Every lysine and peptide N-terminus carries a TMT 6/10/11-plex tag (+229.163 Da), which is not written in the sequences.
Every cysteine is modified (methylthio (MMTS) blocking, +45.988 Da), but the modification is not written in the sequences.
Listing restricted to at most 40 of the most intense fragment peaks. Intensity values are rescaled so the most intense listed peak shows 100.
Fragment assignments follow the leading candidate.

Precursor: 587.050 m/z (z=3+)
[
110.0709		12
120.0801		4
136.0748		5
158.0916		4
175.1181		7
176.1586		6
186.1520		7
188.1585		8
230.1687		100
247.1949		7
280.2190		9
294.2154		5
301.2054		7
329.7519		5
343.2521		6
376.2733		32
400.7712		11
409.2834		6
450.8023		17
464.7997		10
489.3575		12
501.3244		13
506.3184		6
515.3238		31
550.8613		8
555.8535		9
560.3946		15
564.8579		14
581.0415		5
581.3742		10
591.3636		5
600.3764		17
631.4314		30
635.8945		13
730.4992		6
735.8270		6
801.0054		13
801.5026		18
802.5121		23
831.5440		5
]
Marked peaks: 230.1687 is tag ion; 294.2154 is b1++; 376.2733 is y1; 400.7712 is b3++; 464.7997 is b4++; 489.3575 is y2; 506.3184 is b5-H2O++; 515.3238 is b5++; 555.8535 is b6-H2O++; 560.3946 is y3; 564.8579 is b6++; 581.0415 is p-H2O+++; 581.3742 is p-NH3+++; 600.3764 is b7++; 631.4314 is y4; 635.8945 is b8++; 730.4992 is y5; 831.5440 is y6
Interpretation: KVNQTVAALK
Estimated probability: 99%
Alternative assignments: none found
Elemental formula: C71[13C]12H146N17[15N]3O20
Calculated monoisotopic mass: 1758.1336 Da
Intensity explained: 63%
Bonds covered: 8 of 9
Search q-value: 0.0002
Protein: Ribonuclease H2 subunit B (Rnaseh2b, Q5XI96)
Organism: Rattus norvegicus

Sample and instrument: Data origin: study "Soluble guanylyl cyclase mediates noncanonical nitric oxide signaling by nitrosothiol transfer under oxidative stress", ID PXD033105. Species listed for the study: Mus musculus and Rattus norvegicus. For digestion, trypsin was used. Acquired on Q Exactive HF.